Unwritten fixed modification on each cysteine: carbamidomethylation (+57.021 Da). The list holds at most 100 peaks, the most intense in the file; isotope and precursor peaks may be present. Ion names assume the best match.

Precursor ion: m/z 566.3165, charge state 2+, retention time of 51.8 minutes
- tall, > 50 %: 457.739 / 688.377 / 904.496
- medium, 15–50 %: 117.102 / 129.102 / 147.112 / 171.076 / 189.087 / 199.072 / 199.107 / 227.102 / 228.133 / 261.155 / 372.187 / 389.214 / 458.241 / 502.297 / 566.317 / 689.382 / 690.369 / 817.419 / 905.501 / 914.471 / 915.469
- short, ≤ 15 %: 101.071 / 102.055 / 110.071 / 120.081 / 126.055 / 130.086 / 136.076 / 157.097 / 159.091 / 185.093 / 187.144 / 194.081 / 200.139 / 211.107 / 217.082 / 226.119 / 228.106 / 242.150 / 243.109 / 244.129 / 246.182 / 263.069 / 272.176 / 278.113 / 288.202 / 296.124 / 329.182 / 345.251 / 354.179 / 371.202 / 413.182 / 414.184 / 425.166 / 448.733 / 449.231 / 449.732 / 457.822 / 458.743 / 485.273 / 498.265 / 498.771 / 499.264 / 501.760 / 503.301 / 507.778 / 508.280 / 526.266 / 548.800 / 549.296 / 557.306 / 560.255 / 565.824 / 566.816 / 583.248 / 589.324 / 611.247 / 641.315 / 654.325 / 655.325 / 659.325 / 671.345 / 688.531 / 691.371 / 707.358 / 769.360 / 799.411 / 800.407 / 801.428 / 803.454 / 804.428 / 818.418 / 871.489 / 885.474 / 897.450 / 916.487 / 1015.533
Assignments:
147.112  y1
246.182  y2
345.251  y3
589.324  y5
690.369  y6
803.454  y7
904.496  y8
228.133  b2
329.182  b3
129.102  y1-H2O
130.086  y1-NH3
1015.533  y9-NH3
507.778  y9-H2O++
211.107  b2-NH3
641.315  b6-NH3
769.360  b7-H2O
200.139  a2
557.306  prec-H2O++
566.317  prec++
101.071  imm Q
102.055  imm E
508.280  y9-H2O++ isotope
566.816  prec++ isotope
691.371  y6 isotope
905.501  y8 isotope
Likeliest peptide: VQTLTDEVVK
Probability correct: 99%
Elemental formula: C49H86N12O18
Backbone bonds with an ion: 7 of 9
Measured neutral mass: 1130.618 Da
Probable second peptide in the scan: ESPEWLQNK/2 at m/z 565.78, with b2 217.082, y2 261.155, y3 389.214, y4 502.297, y5 688.377, y6 817.419, y7 914.471

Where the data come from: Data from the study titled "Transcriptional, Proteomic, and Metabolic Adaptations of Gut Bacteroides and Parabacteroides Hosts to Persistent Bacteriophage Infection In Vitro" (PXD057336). enzyme=trypsin. For these measurements the instrument was Orbitrap Exploris 480 and fragmentation was done by HCD.